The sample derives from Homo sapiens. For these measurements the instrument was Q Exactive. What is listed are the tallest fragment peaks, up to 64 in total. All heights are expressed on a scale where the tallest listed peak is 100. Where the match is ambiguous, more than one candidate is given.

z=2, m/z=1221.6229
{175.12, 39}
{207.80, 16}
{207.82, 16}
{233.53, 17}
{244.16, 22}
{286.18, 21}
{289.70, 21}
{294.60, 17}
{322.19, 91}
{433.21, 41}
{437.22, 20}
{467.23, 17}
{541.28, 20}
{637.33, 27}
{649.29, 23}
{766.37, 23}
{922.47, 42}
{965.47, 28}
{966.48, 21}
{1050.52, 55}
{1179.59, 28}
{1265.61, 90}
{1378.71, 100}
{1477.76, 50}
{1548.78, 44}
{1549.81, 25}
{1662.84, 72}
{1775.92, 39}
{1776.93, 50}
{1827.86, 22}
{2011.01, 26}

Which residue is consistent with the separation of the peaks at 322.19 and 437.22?
A gap of 115.03 fits aspartate (D), residue mass 115.03.

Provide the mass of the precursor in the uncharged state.
Take the m/z, subtract 1.00728, multiply what remains by 2, and you get 2441.231 Da.

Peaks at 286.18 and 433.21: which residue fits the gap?
Taking the difference yields 147.03, in agreement with methionine (M) with oxidation, residue mass 147.04.

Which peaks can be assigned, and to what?
175.12 y1 +R | 322.19 y2 +F | 437.22 y3 +D | 637.33 y5 +SL | 766.37 y6 +E | 922.47 y8 +GV | 1050.52 y10 +GA | 1265.61 y12 +SQ | 1378.71 y13 +L | 1477.76 y14 +V | 1548.78 y15 +A | 1662.84 y16 +N | 1775.92 y17 +I | 286.18 b3 +TAI | 433.21 b4 +M(ox) | 965.47 b9 | 649.29 b6-H2O | 966.48 b9 isotope | 1776.93 y17 isotope

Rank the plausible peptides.
TAIM(ox)SFINAVLSQGAGVESLDFR (prob. 0.99)

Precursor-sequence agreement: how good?
theoretical_mz=1221.6203; error=+2.1 ppm.

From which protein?
Disheveled-associated activator of morphogenesis 1 (DAAM1, Q9Y4D1), residues 279 to 301.